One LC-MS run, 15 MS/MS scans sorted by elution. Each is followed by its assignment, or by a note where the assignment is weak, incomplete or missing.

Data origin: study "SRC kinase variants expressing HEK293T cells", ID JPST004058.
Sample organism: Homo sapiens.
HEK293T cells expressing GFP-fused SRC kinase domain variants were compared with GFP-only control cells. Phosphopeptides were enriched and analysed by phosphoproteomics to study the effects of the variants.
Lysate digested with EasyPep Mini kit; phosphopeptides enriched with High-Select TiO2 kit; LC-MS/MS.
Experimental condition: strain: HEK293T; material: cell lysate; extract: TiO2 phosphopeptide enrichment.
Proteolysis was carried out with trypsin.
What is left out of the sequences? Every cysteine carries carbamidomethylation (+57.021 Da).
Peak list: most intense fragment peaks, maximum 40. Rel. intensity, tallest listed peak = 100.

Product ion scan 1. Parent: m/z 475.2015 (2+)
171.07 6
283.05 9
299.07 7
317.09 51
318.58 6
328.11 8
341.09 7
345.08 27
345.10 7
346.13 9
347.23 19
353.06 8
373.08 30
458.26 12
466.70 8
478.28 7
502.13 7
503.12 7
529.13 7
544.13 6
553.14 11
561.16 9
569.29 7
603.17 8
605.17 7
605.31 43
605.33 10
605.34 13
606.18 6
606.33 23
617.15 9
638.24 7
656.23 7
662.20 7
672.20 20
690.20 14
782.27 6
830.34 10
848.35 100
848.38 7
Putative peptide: TY(ph)EESIK
Assignment confidence: 95%
Other contenders: none found
Modified residues: phosphorylation on Y2 | Error: +4.5 ppm | Backbone bonds with an ion: 4 of 6
Ions assigned: 317.09 [a2+], 345.08 [b2+], 347.23 [y3+], 373.08 [Y(ph)E internal], 458.26 [y4-H2O+], 603.17 [b4+], 605.31 [y5+], 662.20 [a5+], 672.20 [b5-H2O+], 690.20 [b5+], 830.34 [y6-H2O+], 848.35 [y6+]

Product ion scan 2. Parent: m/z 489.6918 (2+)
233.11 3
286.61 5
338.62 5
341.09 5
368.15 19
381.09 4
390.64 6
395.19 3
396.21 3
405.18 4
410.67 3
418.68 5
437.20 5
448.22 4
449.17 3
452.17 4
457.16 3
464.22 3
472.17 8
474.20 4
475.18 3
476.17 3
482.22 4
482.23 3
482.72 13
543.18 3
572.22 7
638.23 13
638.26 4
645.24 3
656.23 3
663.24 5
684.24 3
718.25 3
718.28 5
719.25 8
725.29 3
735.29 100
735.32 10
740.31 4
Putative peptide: DQPYGRY(ph)
Assignment confidence: 85%
Other contenders: something else 15%
Modified residues: phosphorylation on Y7 | Error: +4.7 ppm | Backbone bonds with an ion: 3 of 6
Ions assigned: 368.15 [y5++], 457.16 [y3-H2O+], 475.18 [y3+], 638.23 [y4+], 718.25 [y5-NH3+], 735.29 [y5+]

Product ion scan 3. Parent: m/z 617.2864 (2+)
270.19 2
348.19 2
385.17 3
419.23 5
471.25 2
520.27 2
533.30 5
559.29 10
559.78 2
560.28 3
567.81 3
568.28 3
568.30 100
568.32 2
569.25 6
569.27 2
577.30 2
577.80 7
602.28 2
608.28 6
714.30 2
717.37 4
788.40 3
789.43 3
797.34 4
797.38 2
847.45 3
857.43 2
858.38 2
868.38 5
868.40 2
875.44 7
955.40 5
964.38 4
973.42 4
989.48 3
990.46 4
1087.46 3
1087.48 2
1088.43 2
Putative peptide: RLS(ph)YNTASNK
Assignment confidence: 99%
Other contenders: none found
Modified residues: phosphorylation on S3 | Error: +2.6 ppm | Backbone bonds with an ion: 7 of 9
Ions assigned: 270.19 [b2+], 348.19 [y3+], 419.23 [y4+], 520.27 [y5+], 568.30 [precursor-H3PO4++], 608.28 [precursor-H2O++], 714.30 [b5+], 717.37 [b6-H3PO4+], 788.40 [b7-H3PO4+], 797.34 [b6-H2O+], 797.38 [y7+], 868.38 [b7-H2O+], 875.44 [b8-H3PO4+], 955.40 [b8-H2O+], 964.38 [y8+], 973.42 [b8+], 989.48 [b9-H3PO4+], 1087.46 [b9+]

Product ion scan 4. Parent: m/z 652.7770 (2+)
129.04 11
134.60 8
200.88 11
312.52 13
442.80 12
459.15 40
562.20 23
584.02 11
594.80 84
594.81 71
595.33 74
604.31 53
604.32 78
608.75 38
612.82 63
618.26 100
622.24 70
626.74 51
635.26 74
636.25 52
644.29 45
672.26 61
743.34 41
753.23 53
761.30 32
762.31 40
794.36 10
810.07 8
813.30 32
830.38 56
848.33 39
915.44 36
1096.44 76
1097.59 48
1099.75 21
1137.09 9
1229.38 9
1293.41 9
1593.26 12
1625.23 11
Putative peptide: AHTFSAQSGY(ph)R
Assignment confidence: 99%
Other contenders: none found
Modified residues: phosphorylation on Y10 | Error: +3.7 ppm | Backbone bonds with an ion: 5 of 10
Ions assigned: 562.20 [y4+], 608.75 [y10-NH3++], 672.26 [y5-H2O+], 743.34 [b7+], 761.30 [y6+], 830.38 [b8+], 848.33 [y7+], 1096.44 [y9+]

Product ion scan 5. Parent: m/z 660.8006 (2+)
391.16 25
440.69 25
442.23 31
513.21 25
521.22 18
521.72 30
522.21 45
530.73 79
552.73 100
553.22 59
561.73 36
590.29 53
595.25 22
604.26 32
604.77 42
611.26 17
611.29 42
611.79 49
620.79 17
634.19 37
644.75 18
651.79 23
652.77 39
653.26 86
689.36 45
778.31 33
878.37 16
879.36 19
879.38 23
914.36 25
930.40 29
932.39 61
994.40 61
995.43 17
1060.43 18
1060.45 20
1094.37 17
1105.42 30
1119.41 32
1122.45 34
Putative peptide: VVQDTY(ph)QIM(ox)K
Assignment confidence: 99%
Other contenders: none found
Modified residues: phosphorylation on Y6 and oxidation on M9 | Error: +2.6 ppm | Backbone bonds with an ion: 6 of 9
Ions assigned: 442.23 [b4+], 552.73 [y8-H2O++], 553.22 [y8-NH3++], 561.73 [y8++], 611.26 [y9++], 651.79 [precursor-H2O++], 778.31 [y5+], 879.36 [y6+], 914.36 [b7+], 994.40 [y7+], 1105.42 [y8-NH3+], 1122.45 [y8+]

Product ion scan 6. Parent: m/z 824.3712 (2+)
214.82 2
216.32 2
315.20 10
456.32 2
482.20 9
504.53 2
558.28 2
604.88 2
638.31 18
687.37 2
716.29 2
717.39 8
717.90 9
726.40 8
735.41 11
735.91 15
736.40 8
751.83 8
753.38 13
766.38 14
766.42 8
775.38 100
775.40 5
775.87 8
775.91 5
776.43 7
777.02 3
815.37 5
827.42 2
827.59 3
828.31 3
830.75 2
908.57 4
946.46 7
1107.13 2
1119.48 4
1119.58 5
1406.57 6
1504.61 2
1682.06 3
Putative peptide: KLITS(ph)EEERS(ph)PAK
Assignment confidence: 85%
Other contenders: something else 15%
Modified residues: phosphorylation on S5 and phosphorylation on S10 | Error: -2.4 ppm | Backbone bonds with an ion: 5 of 12
Ions assigned: 315.20 [y3+], 456.32 [b4+], 482.20 [y4+], 638.31 [y5+], 775.38 [precursor-H3PO4++], 815.37 [precursor-H2O++], 1406.57 [y11+]

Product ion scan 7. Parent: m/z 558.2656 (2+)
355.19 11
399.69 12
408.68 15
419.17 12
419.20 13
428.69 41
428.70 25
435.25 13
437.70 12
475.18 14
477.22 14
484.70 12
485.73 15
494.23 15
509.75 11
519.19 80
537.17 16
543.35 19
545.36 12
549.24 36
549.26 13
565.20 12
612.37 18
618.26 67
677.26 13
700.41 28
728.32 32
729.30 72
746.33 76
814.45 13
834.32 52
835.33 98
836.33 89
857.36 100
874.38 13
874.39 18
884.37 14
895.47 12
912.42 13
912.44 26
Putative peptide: AGIQQVY(ph)TR
Assignment confidence: 99%
Other contenders: none found
Modified residues: phosphorylation on Y7 | Error: -0.5 ppm | Backbone bonds with an ion: 5 of 8
Ions assigned: 428.69 [y6-H2O++], 437.70 [y6++], 485.73 [y7-NH3++], 494.23 [y7++], 519.19 [y3+], 549.26 [precursor-H2O++], 618.26 [y4+], 728.32 [y5-H2O+], 729.30 [y5-NH3+], 746.33 [y5+], 857.36 [y6-NH3+], 874.38 [y6+]

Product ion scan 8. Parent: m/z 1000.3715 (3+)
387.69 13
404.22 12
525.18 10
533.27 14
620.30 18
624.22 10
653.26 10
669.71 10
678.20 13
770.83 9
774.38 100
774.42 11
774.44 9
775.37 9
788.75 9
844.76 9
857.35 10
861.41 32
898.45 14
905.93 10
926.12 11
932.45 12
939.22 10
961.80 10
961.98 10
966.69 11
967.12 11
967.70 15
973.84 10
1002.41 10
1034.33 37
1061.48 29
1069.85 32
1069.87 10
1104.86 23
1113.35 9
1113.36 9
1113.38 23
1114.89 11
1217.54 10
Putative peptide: HDY(ph)DDSSEEQSAEDSYEASPGSETQR
Assignment confidence: 50%
Other contenders: HDYDDSSEEQSAEDSY(ph)EASPGSETQR 15%; HDYDDS(ph)SEEQSAEDSYEASPGSETQR 10%; HDYDDSS(ph)EEQSAEDSYEASPGSETQR 10%; something else 15%
Same sequence; the site is what is uncertain.
Ions assigned, assuming the first: 387.69 [y7++], 404.22 [y3+], 533.27 [y4+], 620.30 [y5+], 678.20 [b11-H2O++], 774.38 [y7+], 844.76 [b14++], 857.35 [y16++], 861.41 [y8+], 932.45 [y9+], 967.70 [precursor-H3PO4+++], 1034.33 [b17++], 1061.48 [y10+], 1069.85 [b18++], 1104.86 [b19-NH3++], 1113.36 [b19++]

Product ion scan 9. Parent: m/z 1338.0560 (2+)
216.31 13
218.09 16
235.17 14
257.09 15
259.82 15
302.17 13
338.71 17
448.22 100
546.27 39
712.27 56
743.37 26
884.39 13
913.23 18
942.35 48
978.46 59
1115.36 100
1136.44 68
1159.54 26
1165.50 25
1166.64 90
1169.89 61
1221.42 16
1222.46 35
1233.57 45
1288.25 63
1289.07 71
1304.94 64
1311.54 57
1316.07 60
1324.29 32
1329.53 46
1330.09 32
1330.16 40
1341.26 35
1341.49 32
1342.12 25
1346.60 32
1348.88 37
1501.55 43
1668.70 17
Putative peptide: GNSVSANLGDNTTNATSEETS(ph)PSEGR
Assignment confidence: 30%
Other contenders: GNSVSANLGDNTTNATSEETSPS(ph)EGR 25%; something else 45%
Same sequence; the site is what is uncertain.
Ions assigned, assuming the first: 448.22 [y4+], 712.27 [y6+], 743.37 [b8+], 942.35 [y8+], 1289.07 [precursor-H3PO4++], 1329.53 [precursor-NH3++], 1346.60 [y13-H3PO4+]

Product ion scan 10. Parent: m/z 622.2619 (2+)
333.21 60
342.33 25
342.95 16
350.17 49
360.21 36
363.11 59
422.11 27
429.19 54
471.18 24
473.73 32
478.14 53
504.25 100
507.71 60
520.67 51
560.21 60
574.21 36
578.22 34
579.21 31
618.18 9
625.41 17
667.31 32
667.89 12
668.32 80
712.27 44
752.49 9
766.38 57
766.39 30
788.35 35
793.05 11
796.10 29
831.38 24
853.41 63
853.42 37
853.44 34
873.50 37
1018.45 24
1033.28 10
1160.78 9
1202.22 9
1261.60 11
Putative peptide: FY(ph)SVYGSGQR
Assignment confidence: 99%
Other contenders: none found
Modified residues: phosphorylation on Y2 | Error: +1.8 ppm | Backbone bonds with an ion: 5 of 9
Ions assigned: 360.21 [y3+], 363.11 [a2+], 478.14 [b3+], 504.25 [y5+], 667.31 [y6+], 766.38 [y7+], 853.42 [y8+]

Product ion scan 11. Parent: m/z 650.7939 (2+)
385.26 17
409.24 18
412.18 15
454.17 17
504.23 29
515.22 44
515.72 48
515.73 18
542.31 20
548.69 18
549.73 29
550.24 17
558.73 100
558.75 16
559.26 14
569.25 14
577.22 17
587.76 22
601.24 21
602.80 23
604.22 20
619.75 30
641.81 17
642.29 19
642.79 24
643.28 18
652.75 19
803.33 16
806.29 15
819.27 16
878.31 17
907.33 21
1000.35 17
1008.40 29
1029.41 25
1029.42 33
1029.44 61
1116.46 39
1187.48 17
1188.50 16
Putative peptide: IASPEGQDY(ph)LK
Assignment confidence: 90%
Other contenders: none found
Modified residues: phosphorylation on Y9 | Error: -1.2 ppm | Backbone bonds with an ion: 4 of 10
Ions assigned: 412.18 [PEGQ internal], 515.22 [y8++], 515.72 [y8++ 13C], 549.73 [y9-H2O++], 558.73 [y9++], 642.29 [precursor-NH3++], 642.79 [precursor-NH3++ 13C], 803.33 [y6+], 1029.42 [y8+], 1116.46 [y9+], 1187.48 [y10+]

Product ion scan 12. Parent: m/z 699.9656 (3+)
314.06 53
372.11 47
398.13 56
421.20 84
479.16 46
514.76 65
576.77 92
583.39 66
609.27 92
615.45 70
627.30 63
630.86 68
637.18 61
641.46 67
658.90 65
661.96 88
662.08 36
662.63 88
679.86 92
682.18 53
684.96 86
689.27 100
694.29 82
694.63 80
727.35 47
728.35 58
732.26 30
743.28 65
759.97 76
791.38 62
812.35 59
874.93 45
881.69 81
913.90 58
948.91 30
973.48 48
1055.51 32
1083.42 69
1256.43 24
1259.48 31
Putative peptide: DSAY(ph)QSITHY(ph)RPVSASR
Assignment confidence: 60%
Other contenders: DS(ph)AYQSITHY(ph)RPVSASR 30%
Same sequence; the site is what is uncertain.
Ions assigned, assuming the first: 576.77 [y9++], 627.30 [y10++], 694.29 [precursor-NH3+++], 727.35 [y12++], 791.38 [y13++], 1083.42 [b9+]

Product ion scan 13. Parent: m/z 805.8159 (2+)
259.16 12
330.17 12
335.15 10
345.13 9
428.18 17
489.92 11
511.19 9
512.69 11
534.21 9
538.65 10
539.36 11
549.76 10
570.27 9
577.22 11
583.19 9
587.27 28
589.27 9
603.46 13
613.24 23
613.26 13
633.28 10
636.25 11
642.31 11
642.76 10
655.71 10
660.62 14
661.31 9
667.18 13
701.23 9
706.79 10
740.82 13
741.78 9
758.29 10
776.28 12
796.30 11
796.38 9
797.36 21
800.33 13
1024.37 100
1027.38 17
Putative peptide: AGESLEPAY(ph)YDCR
Assignment confidence: 85%
Other contenders: something else 15%
Modified residues: phosphorylation on Y9 | Error: +3.3 ppm | Backbone bonds with an ion: 5 of 12
Ions assigned: 335.15 [y2+], 345.13 [b4+], 512.69 [y7++], 587.27 [b6+], 613.24 [y4+], 741.78 [y11++], 1024.37 [y7+]

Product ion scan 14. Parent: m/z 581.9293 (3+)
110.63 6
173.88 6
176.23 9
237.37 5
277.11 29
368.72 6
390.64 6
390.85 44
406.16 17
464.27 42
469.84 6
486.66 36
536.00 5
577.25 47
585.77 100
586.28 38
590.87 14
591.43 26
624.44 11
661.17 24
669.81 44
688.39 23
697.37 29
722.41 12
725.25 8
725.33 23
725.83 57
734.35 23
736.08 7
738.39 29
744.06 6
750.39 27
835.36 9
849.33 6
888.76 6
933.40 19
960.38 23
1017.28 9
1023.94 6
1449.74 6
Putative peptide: FEEPAPLSY(ph)DSRPR
Assignment confidence: 90%
Other contenders: none found
Modified residues: phosphorylation on Y9 | Error: -0.3 ppm | Backbone bonds with an ion: 4 of 13
Ions assigned: 277.11 [b2+], 406.16 [b3+], 577.25 [y9-NH3++], 585.77 [y9++], 669.81 [y11++], 725.33 [y12-H2O++], 725.83 [y12-NH3++], 734.35 [y12++], 960.38 [y7+]

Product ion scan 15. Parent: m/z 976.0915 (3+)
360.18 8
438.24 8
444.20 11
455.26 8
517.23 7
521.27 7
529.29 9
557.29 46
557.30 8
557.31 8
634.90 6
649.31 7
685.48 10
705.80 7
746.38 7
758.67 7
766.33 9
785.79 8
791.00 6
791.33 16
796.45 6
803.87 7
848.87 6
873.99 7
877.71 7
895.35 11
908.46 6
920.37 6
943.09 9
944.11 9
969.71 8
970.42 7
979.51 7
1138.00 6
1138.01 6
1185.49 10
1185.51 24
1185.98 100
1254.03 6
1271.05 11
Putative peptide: TGDLGIPPNPEDRSPS(ph)PEPIY(ph)NSEGK
Assignment confidence: 15%
Other contenders: TGDLGIPPNPEDRS(ph)PSPEPIY(ph)NSEGK 15%; TGDLGIPPNPEDRS(ph)PS(ph)PEPIYNSEGK 10%; TGDLGIPPNPEDRSPS(ph)PEPIYNS(ph)EGK 10%; something else 50%
Same sequence; the site is what is uncertain.
Ions assigned, assuming the first: 444.20 [b5+], 517.23 [y5-NH3+], 529.29 [a6+], 557.29 [b6+], 848.87 [b16-NH3++], 970.42 [b18++], 1185.49 [y20++], 1254.03 [b22++]